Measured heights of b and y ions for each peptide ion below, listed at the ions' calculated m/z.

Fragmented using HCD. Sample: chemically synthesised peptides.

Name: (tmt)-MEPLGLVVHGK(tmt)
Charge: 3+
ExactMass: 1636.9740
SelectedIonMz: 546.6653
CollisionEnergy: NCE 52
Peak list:
490.253(999) "b2"
433.297(889) "y2"
361.211(480) "b1"
757.412(410) "b5"
587.306(210) "b3"
285.682(200) "y3++"
376.276(200) "y1"
570.356(170) "y3"
700.390(170) "b4"
870.496(50) "b6"
669.424(30) "y4"
335.216(10) "y4++"
END

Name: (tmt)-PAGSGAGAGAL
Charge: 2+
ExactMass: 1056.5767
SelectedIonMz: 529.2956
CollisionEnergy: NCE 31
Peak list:
727.394(999) "b7"
855.452(928) "b9"
798.431(510) "b8"
670.372(377) "b6"
926.489(326) "b10"
132.102(316) "y1"
203.139(255) "y2"
599.335(245) "b5"
398.260(122) "b2"
260.160(112) "y3"
542.314(82) "b4"
388.219(31) "y5"
END

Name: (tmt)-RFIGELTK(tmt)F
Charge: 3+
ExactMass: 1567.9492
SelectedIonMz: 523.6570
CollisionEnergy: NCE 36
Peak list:
523.344(999) "y2"
624.392(929) "y3"
416.748(639) "b5++"
832.488(370) "b5"
737.476(350) "y4"
523.813(240) "b7++"
473.290(150) "b6++"
923.540(120) "y6"
1046.620(120) "b7"
166.086(110) "y1"
193.639(110) "b1++"
386.271(90) "b1"
945.572(90) "b6"
369.242(80) "y4++"
866.518(70) "y5"
267.173(60) "b2++"
1036.624(60) "y7"
533.340(50) "b2"
703.445(50) "b4"
1183.692(50) "y8"
352.226(40) "b4++"
702.442(40) "b8++"
646.424(30) "b3"
END

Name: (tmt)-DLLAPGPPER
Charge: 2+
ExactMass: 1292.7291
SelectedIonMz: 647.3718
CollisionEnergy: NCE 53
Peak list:
345.197(999) "b1"
458.281(539) "b2"
571.365(370) "b3"
175.119(280) "y1"
642.402(180) "b4"
652.341(70) "y6"
498.267(60) "y4"
304.162(30) "y2"
401.214(30) "y3"
555.289(30) "y5"
723.378(20) "y7"
796.477(20) "b6"
949.547(20) "y9"
739.455(10) "b5"
836.462(10) "y8"
END

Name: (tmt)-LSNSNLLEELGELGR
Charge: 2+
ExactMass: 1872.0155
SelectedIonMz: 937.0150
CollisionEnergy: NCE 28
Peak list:
343.254(999) "b1"
1530.776(749) "y14"
345.224(500) "y3"
644.373(500) "y6"
745.404(500) "b5"
773.415(500) "y7"
858.488(500) "b6"
971.572(500) "b7"
1100.615(500) "b8"
1229.657(500) "b9"
175.119(250) "y1"
430.286(250) "b2"
544.329(250) "b3"
902.458(250) "y8"
1015.542(250) "y9"
END

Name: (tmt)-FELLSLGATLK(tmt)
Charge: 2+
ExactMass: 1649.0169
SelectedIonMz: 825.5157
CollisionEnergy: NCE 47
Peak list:
506.281(999) "b2"
619.365(390) "b3"
377.239(380) "b1"
376.276(340) "y1"
732.449(190) "b4"
489.360(120) "y2"
819.481(120) "b5"
718.466(90) "y5"
590.407(80) "y3"
989.587(50) "b7"
661.445(40) "y4"
918.582(30) "y7"
831.550(20) "y6"
932.565(20) "b6"
1031.666(10) "y8"
1060.624(10) "b8"
END

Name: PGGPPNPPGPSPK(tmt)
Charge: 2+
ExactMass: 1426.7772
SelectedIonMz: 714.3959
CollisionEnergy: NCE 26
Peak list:
454.774(999) "y7++"
608.848(719) "y10++"
520.251(549) "b6"
309.156(230) "b4"
473.328(160) "y2"
637.359(160) "y11++"
212.103(110) "b3"
657.413(110) "y4"
617.304(100) "b7"
155.081(40) "b2"
406.247(40) "y6++"
376.276(20) "y1"
665.869(20) "y12++"
560.322(10) "y9++"
END

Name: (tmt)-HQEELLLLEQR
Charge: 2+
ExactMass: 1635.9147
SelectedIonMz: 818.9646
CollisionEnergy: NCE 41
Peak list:
753.373(999) "b4"
866.457(919) "b5"
979.541(869) "b6"
303.178(809) "y2"
175.119(749) "y1"
367.229(599) "b1"
433.732(599) "b5++"
1270.700(500) "y10"
884.556(360) "y7"
1092.625(320) "b7"
1142.642(300) "y9"
1013.599(280) "y8"
624.330(260) "b3"
495.288(250) "b2"
658.388(200) "y5"
1462.810(200) "b10"
545.304(170) "y4"
771.472(120) "y6"
432.220(100) "y3"
END

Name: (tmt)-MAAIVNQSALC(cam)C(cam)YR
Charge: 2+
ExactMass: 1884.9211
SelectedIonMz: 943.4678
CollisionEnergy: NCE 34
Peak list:
503.285(999) "b3"
616.369(719) "b4"
361.211(629) "b1"
432.248(589) "b2"
715.437(400) "b5"
1270.567(320) "y10"
1171.498(270) "y9"
175.119(190) "y1"
1525.725(180) "y13"
829.480(160) "b6"
929.397(150) "y7"
1383.651(150) "y11"
1454.688(130) "y12"
658.244(100) "y4"
957.539(100) "b7"
842.365(90) "y6"
1057.455(90) "y8"
498.213(80) "y3"
338.182(70) "y2"
771.328(70) "y5"
1228.692(70) "b10"
1044.571(60) "b8"
1115.608(60) "b9"
1388.723(20) "b11"
END

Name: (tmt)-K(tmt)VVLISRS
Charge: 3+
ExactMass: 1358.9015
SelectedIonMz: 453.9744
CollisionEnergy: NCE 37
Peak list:
449.828(999) "b4++"
393.286(759) "b3++"
294.218(370) "b1++"
343.752(360) "b2++"
506.370(330) "b5++"
575.351(220) "y5"
549.886(200) "b6++"
773.488(150) "y7"
674.420(130) "y6"
462.267(100) "y4"
106.050(60) "y1"
349.183(60) "y3"
262.151(50) "y2"
898.649(30) "b4"
785.565(20) "b3"
END

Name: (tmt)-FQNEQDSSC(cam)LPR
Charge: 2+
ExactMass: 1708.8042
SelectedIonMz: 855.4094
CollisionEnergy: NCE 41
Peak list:
719.350(999) "y6"
377.239(599) "b1"
175.119(589) "y1"
272.172(579) "y2"
505.297(529) "b2"
991.468(460) "b6"
748.383(410) "b4"
619.340(350) "b3"
385.256(180) "y3"
876.441(180) "b5"
1205.521(160) "y10"
962.436(140) "y8"
834.377(120) "y7"
545.286(110) "y4"
632.318(90) "y5"
1333.580(80) "y11"
1078.500(70) "b7"
1091.479(70) "y9"
1165.532(60) "b8"
END